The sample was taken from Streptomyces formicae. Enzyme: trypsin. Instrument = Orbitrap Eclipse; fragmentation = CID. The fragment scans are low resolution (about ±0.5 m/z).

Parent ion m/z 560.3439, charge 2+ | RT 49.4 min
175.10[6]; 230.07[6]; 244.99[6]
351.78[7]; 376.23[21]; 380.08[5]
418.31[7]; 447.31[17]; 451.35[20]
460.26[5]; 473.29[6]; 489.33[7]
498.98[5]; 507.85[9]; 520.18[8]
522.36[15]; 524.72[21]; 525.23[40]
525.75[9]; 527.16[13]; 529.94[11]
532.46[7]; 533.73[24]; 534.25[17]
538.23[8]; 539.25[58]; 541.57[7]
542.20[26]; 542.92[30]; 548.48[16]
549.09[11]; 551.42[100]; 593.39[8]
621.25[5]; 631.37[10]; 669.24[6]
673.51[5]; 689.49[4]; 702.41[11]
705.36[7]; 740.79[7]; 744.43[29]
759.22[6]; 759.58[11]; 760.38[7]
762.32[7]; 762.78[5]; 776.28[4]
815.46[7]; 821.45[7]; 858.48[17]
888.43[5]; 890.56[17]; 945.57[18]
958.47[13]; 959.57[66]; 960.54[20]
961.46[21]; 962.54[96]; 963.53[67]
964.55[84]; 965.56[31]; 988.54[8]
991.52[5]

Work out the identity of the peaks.
175.10 is y1 +R, 418.31 is y4 +GVS, 489.33 is y5 +A, 673.51 is y7 +LA, 744.43 is y8 +A, 376.23 is b1 +(tmtpro)-A, 447.31 is b2 +A, 631.37 is b4 +LA, 702.41 is b5 +A, 759.58 is b6 +G, 858.48 is b7 +V, 945.57 is b8 +S, 532.46 is a3, 551.42 is precursor-H2O²⁺, 760.38 is b6 isotope

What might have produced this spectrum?
(tmtpro)-AALAAGVSR
Reliability: 99%

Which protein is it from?
Monooxygenase, FAD-binding (KY5_2785c, A0A291Q8K5), residues 373 to 381 (not unique: other genes encoding it, 1).

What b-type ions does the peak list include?
b1, b2, b4, b5, b6, b7 and b8.